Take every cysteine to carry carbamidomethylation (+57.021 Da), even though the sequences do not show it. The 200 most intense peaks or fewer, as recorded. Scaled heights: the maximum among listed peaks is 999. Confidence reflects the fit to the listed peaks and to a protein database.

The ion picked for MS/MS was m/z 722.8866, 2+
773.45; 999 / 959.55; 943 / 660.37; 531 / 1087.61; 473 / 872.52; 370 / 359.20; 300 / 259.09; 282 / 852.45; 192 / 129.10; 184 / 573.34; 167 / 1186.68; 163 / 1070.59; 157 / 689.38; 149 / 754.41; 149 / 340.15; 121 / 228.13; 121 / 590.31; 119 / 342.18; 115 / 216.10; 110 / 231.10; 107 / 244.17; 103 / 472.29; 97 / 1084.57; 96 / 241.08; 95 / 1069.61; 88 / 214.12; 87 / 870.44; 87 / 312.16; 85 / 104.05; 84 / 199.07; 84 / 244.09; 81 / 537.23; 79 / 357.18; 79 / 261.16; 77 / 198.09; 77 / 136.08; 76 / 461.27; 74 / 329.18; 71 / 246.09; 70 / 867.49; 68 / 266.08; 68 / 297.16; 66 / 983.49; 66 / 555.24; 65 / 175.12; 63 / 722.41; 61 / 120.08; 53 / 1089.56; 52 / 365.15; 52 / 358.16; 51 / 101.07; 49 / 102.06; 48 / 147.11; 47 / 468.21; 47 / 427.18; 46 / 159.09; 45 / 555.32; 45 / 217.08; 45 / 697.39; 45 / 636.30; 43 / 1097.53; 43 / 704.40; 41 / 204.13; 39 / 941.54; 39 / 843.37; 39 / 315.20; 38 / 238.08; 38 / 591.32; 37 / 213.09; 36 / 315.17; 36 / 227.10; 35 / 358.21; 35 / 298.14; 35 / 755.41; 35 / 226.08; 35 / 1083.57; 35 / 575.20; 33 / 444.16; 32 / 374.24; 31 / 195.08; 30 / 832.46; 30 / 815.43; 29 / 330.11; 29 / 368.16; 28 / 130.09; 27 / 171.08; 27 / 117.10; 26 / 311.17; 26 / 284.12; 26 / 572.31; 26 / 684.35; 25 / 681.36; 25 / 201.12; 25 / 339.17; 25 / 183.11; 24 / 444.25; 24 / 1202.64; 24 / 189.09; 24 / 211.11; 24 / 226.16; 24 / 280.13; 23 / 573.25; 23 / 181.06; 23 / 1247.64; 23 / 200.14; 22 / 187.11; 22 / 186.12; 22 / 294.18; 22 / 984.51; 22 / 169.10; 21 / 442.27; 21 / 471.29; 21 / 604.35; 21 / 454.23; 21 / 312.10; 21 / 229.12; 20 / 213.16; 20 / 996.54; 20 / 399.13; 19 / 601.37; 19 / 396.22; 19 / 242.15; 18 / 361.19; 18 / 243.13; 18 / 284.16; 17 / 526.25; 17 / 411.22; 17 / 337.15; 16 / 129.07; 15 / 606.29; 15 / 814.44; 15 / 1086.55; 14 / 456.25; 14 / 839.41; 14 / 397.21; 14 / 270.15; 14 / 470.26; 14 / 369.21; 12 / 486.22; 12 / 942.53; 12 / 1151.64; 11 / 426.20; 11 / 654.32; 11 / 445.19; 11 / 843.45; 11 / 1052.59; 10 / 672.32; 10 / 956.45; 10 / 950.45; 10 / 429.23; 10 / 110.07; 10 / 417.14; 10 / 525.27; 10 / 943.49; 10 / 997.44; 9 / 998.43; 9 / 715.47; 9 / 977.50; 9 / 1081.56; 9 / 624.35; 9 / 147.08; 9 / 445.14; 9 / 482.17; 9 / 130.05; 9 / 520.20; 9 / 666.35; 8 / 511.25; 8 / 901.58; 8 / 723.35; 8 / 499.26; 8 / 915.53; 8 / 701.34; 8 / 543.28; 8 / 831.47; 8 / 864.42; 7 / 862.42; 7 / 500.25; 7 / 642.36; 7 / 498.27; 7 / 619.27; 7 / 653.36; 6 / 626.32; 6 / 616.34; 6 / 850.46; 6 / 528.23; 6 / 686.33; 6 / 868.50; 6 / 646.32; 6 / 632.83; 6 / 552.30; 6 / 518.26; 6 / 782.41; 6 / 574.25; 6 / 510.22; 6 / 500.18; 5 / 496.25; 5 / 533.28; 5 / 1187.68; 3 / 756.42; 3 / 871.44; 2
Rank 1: EEVQSVLSTLPSR (almost certain, 99%)
Modifications: none
Calculated monoisotopic mass: 1443.7569 Da
Error: +1.2 ppm
Matched intensity: 57%
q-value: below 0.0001
Protein match: RNA polymerase sigma factor RpoD (rpoD, A0A0B7GRD2)
Residues: 533-545
Observed mass: 1443.759 Da
Fragment matches:
* 101.07 = Q immonium
* 102.06 = a1
* 169.10 = internal SV-H2O
* 171.08 = internal ST-H2O
* 175.12 = y1
* 183.11 = internal LS-H2O
* 187.11 = internal SV
* 189.09 = internal ST
* 198.09 = internal QS-H2O
* 200.14 = internal VQ-CO
* 201.12 = internal LS
* 211.11 = internal EV-H2O
* 213.16 = internal VL
* 216.10 = internal QS
* 228.13 = internal VQ
* 229.12 = internal EV
* 231.10 = a2
* 241.08 = b2-H2O
* 259.09 = b2
* 297.16 = internal VQS-H2O
* 315.17 = internal VQS
* 339.17 = internal EVQ-H2O
* 340.15 = b3-H2O
* 342.18 = y3-NH3
* 357.18 = internal EVQ
* 358.16 = b3
* 359.20 = y3
* 468.21 = b4-H2O
* 472.29 = y4
* 486.22 = b4
* 555.24 = b5-H2O
* 573.25 = b5
* 573.34 = y5
* 642.36 = y6-H2O
* 660.37 = y6
* 672.32 = b6
* 773.45 = y7
* 872.52 = y8
* 941.54 = y9-H2O
* 942.53 = y9-NH3
* 956.45 = b9-NH3
* 959.55 = y9
* 1069.61 = y10-H2O
* 1070.59 = y10-NH3
* 1087.61 = y10
* 1186.68 = y11
* 1187.68 = y11 iso1
Looks chimeric with: ESMNMYVESLGGK/2 at m/z 722.83, with y1 147.11, y2 204.13, b2 217.08, y3 261.16, y4 374.24, y5 461.27, y6 590.31, y7 689.38, y8 852.45, y9 983.49, y10 1097.53

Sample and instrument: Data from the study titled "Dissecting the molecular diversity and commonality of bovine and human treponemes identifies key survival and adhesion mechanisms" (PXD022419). Conditions of this sample: organism: Treponema phagedenis; material: cell pellet. The sample was digested using trypsin. Instrument of acquisition: Q Exactive.